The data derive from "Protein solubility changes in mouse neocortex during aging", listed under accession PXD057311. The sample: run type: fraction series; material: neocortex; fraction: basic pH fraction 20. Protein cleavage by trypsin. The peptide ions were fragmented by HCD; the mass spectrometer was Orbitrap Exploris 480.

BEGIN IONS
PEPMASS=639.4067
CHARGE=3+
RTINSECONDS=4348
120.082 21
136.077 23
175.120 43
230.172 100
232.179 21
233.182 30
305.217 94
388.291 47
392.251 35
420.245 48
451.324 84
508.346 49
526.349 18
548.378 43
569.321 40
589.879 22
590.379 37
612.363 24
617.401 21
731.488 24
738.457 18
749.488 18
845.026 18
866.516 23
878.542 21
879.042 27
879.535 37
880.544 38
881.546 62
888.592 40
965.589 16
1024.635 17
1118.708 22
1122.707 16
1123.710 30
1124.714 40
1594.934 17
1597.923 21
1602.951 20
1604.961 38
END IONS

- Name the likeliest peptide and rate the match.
  (+304.21)-DVK(+304.21)VQVMGK(+304.21)
Estimated confidence: firm
Not ruled out: n/a

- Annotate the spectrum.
  305.217 [tag ion], 392.251 [a1], 420.245 [b1], 451.324 [y1], 508.346 [y2], 589.879 [b5^2+], 738.457 [y4], 866.516 [y5], 965.589 [y6]

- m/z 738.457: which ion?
  At m/z 738.457: y4, corresponding to the last 4 residues (VMGK), charge 1+.

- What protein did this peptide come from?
  Adenylyl cyclase-associated protein 1 (Cap1, P40124), residues 395 to 403.

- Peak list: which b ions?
  b1 and b5.